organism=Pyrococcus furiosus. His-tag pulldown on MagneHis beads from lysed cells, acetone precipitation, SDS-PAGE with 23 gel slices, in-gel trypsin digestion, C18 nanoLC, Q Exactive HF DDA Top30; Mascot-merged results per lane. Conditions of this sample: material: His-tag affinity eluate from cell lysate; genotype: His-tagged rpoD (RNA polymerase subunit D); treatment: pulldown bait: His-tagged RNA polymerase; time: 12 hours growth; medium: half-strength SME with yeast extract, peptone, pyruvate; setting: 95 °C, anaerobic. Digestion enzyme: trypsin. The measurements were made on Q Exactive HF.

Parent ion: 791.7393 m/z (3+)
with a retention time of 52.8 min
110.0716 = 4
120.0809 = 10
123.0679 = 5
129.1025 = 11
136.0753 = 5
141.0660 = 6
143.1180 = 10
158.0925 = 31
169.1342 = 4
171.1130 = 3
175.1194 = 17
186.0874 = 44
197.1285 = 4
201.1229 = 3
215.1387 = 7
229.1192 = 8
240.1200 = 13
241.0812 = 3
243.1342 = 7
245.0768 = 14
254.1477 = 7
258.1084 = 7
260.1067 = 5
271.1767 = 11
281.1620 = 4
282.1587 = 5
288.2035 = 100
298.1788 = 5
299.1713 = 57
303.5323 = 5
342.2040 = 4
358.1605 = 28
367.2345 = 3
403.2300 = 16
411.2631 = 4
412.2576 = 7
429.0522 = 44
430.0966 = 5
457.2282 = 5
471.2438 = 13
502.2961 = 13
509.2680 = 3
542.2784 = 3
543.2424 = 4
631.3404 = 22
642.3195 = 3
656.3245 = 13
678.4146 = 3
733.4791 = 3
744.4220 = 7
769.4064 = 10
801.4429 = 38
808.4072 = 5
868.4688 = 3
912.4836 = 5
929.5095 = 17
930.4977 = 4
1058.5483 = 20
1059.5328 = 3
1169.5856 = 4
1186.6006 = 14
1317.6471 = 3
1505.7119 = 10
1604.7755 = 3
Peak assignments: 175.1194 (y1); 288.2035 (y2); 403.2300 (y3); 502.2961 (y4); 631.3404 (y5); 744.4220 (y6); 801.4429 (y7); 929.5095 (y8); 1058.5483 (y9); 1186.6006 (y10); 1317.6471 (y11); 1505.7119 (y13); 1604.7755 (y14); 186.0874 (b2); 299.1713 (b3); 412.2576 (b4); 656.3245 (b6); 769.4064 (b7); 868.4688 (b8); 912.4836 (y8-NH3); 281.1620 (b3-H2O); 509.2680 (b5-H2O); 1169.5856 (b11-H2O); 158.0925 (a2); 271.1767 (a3); 143.1180 (internal GL-CO); 171.1130 (internal GL); 201.1229 (internal ID-CO); 215.1387 (internal EI-CO); 229.1192 (internal ID); 243.1342 (internal EI); 245.0768 (internal DE); 258.1084 (internal QE); 260.1067 (internal MQ); 342.2040 (internal IID); 358.1605 (internal IDE); 457.2282 (internal DEIV); 471.2438 (internal IIDE)
Interpretation: NAIIDEIVSTMQEQGLEVDIR
Match confidence: 0.99
Molecular formula: C100H169N27O37S | Precursor mass error: +2.8 ppm | Explained intensity: 77% | Protein match: DNA-directed RNA polymerase subunit Rpo1C (rpo1C, Q8U0M5) | Position in protein: 285-305 | Organism: Pyrococcus furiosus | Residues the ladder does not order: N1-A2, D5-E6, S9-T10